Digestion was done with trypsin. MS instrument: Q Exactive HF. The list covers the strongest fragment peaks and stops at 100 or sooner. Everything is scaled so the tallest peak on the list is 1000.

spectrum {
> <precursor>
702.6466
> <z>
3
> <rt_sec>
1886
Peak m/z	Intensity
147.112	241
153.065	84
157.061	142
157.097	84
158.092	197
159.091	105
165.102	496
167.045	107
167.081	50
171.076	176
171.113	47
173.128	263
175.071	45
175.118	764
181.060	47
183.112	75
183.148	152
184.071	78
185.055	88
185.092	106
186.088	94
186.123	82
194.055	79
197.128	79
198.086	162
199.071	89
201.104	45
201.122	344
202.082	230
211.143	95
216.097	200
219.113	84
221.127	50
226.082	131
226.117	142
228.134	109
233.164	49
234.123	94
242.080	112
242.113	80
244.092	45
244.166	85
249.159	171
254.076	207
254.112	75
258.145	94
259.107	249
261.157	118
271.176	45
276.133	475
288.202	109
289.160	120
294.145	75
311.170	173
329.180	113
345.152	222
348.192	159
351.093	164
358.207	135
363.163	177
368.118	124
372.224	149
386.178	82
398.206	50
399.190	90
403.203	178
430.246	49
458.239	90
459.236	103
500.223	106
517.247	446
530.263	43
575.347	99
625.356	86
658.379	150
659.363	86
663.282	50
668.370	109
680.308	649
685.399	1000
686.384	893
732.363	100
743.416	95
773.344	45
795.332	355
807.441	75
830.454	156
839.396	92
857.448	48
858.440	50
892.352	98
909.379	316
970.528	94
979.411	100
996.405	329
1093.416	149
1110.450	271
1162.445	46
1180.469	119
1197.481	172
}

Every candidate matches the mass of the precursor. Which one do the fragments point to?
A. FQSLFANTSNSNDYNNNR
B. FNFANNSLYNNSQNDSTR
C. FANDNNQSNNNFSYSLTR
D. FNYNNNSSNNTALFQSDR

The answer is FQSLFANTSNSNDYNNNR, option A. Per candidate, the matched b and y ions number 12 for A, 2 for B, 2 for C and 1 for D.

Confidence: near certain, 99%
Peak identities: [(158.09, "y1-17"), (175.12, "y1"), (259.11, "b2-17"), (276.13, "b2"), (289.16, "y2"), (311.17, "internal QSL-18"), (329.18, "internal QSL"), (345.15, "b3-18"), (348.19, "internal SLF"), (363.16, "b3"), (386.18, "y3-17"), (403.20, "y3"), (458.24, "b4-18"), (500.22, "y4-17"), (517.25, "y4"), (663.28, "y5-17"), (680.31, "y5"), (795.33, "y6"), (892.35, "y7-17"), (909.38, "y7"), (996.41, "y8"), (1093.42, "y9-17"), (1110.45, "y9"), (1197.48, "y10")]